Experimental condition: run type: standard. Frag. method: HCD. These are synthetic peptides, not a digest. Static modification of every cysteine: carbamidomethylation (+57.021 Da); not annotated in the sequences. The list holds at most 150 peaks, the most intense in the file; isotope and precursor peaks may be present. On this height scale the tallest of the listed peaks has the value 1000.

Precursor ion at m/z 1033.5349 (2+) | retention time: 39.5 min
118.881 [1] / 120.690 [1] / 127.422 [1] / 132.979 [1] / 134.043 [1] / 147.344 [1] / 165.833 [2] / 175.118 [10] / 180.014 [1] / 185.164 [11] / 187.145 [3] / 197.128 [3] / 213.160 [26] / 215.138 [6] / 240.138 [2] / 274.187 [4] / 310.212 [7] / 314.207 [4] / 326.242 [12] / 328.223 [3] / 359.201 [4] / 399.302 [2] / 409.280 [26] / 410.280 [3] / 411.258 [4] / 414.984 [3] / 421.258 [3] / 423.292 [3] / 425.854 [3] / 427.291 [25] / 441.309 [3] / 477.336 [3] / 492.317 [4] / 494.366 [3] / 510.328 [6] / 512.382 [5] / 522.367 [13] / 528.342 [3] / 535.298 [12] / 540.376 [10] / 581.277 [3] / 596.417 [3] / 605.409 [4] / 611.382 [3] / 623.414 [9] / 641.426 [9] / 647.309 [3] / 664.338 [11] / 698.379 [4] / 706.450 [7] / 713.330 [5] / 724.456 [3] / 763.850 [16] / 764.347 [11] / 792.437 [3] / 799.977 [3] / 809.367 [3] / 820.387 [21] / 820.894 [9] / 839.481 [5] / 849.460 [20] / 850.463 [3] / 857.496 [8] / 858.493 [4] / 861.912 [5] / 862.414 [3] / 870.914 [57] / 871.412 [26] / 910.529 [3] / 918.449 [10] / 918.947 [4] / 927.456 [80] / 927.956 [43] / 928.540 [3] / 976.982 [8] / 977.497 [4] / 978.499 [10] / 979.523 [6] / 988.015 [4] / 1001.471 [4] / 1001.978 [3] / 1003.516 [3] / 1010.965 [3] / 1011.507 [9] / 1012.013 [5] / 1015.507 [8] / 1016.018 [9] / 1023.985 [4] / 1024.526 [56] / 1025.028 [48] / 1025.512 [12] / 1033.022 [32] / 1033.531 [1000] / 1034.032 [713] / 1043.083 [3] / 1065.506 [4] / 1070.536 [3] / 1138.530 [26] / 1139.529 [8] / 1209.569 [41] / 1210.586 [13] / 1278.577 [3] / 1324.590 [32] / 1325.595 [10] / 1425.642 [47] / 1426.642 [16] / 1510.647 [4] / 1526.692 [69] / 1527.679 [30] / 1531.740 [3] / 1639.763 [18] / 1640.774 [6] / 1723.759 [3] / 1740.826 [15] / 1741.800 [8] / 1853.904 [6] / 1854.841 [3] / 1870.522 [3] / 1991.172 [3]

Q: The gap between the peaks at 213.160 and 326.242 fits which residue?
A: Observed 113.082, residue mass 113.084, matched to leucine or isoleucine (L/I).

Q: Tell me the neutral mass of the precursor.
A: 2065.055 Da, where the mass equals 2 times (m/z − 1.00728).

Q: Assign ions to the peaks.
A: 175.118 y(1); 274.187 y(2); 421.258 y(3); 535.298 y(4); 664.338 y(5); 792.437 y(6); 849.460 y(7); 978.499 y(8); 1138.530 y(9); 1209.569 y(10); 1324.590 y(11); 1425.642 y(12); 713.330 y(12)^2; 1526.692 y(13); 763.850 y(13)^2; 1639.763 y(14); 820.387 y(14)^2; 1740.826 y(15); 870.914 y(15)^2; 1853.904 y(16); 927.456 y(16)^2; 976.982 y(17)^2; 213.160 b(2); 326.242 b(3); 427.291 b(4); 540.376 b(5); 641.426 b(6); 857.496 b(8); 928.540 b(9); 647.309 y(5)-NH3; 861.912 y(15)-H2O^2; 918.449 y(16)-H2O^2; 409.280 b(4)-H2O; 522.367 b(5)-H2O; 623.414 b(6)-H2O; 724.456 b(7)-H2O; 839.481 b(8)-H2O; 910.529 b(9)-H2O; 185.164 a(2); 512.382 a(5); 1024.526 parent-H2O^2; 1033.531 parent^2; 187.145 LT-CO internal; 197.128 LT-H2O internal; 215.138 LT internal; 310.212 LTL-H2O internal; 314.207 VLT internal; 328.223 LTL internal; 410.280 b(4)-H2O isotope; 764.347 y(13)^2 isotope; 820.894 y(14)^2 isotope; 850.463 y(7) isotope; 858.493 b(8) isotope; 862.414 y(15)-H2O^2 isotope; 871.412 y(15)^2 isotope; 918.947 y(16)-H2O^2 isotope; 927.956 y(16)^2 isotope; 1025.028 parent-H2O^2 isotope; 1034.032 parent^2 isotope; 1139.529 y(9) isotope; 1325.595 y(11) isotope; 1426.642 y(12) isotope; 1640.774 y(14) isotope

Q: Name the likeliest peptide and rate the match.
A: {"LVLTLTTDACEGKENFVR": 0.99}

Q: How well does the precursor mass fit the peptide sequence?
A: The m/z should be 1033.5330 in theory, so the error is +1.9 ppm.

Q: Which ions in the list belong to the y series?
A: y1, y2, y3, y4, y5, y6, y7, y8, y9, y10, y11, y12, y13, y14, y15, y16 and y17.

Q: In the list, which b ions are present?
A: b2, b3, b4, b5, b6, b8 and b9.

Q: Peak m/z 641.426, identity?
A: The signal at m/z 641.426 corresponds to b(6), namely the first 6 residues (LVLTLT), charge 1+.